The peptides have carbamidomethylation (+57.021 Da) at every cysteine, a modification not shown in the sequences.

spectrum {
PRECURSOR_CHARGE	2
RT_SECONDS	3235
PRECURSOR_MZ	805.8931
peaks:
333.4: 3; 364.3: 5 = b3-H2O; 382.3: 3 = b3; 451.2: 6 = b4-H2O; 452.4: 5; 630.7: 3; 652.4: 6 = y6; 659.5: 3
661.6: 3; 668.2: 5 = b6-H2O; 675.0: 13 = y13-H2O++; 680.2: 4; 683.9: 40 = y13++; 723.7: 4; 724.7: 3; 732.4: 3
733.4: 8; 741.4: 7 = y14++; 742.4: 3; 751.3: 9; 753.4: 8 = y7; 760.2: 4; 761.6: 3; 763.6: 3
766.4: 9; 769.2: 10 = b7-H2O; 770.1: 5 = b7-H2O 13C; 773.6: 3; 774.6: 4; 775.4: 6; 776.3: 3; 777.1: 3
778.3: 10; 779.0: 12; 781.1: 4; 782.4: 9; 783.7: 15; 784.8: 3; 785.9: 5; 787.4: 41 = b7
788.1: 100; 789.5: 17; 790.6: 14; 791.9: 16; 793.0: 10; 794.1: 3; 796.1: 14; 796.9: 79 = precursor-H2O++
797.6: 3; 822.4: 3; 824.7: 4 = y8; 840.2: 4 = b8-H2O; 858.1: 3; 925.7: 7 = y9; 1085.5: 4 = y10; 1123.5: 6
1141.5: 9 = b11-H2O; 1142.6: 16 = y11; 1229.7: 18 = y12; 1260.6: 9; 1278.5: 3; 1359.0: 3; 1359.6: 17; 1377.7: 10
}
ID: EDHSGCTATSILVSK(+6.02) 99%
Modified residues: a heavy SILAC label on K15 | Mass error: +0.2 ppm | Matched intensity: 43% | Bond coverage: 9 of 14 | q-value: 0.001 | Source protein: Protein phosphatase 2C homolog 2 (PTC2, P39966) | Residues: 115-129 | Measured neutral mass: 1609.772 Da

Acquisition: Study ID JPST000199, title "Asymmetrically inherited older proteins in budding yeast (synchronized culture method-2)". Source organism: Saccharomyces cerevisiae. Sample details: run type: fraction series; material: mother cells; time: one synchronized cell cycle from virgin G1 cells; fraction: 8. Digestion protease: trypsin. The instrument in this experiment was LTQ Orbitrap. MS2 resolution: low (0.5 m/z tolerance).